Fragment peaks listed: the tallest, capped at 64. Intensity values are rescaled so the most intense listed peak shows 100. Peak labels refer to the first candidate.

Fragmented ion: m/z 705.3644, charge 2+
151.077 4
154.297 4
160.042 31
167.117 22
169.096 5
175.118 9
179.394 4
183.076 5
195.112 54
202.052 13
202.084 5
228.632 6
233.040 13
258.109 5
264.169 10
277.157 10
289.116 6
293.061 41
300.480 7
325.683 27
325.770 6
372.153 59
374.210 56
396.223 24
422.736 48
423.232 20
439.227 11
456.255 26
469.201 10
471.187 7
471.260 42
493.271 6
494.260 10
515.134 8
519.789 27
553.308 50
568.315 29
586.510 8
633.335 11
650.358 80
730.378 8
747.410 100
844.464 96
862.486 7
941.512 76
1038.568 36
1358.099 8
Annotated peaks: 167.117 internal PP-CO; 175.118 y1+; 195.112 internal PP; 325.683 y6++; 372.153 b3+; 374.210 y7++; 422.736 y8++; 439.227 y4-NH3+; 456.255 y4+; 469.201 b4+; 471.260 y9++; 519.789 y10++; 553.308 y5+; 568.315 y11++; 633.335 y6-NH3+; 650.358 y6+; 730.378 y7-NH3+; 747.410 y7+; 844.464 y8+; 941.512 y9+; 1038.568 y10+
Peptide call: (pyro)-QYPPPPPPPPPSR
P(correct): 0.99
Modified residues: cyclisation to pyroglutamate on the N-terminus
Monoisotopic mass: 1408.7139 Da
Share of listed intensity explained: 76%
Backbone bonds with an ion: 9 of 12
Taxon: Homo sapiens

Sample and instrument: Sampled organism(s): Homo sapiens. Sample conditions: strain: HEK-293; material: cells; method: Q Exactive shotgun LC-MS/MS. Precursors were fragmented using HCD.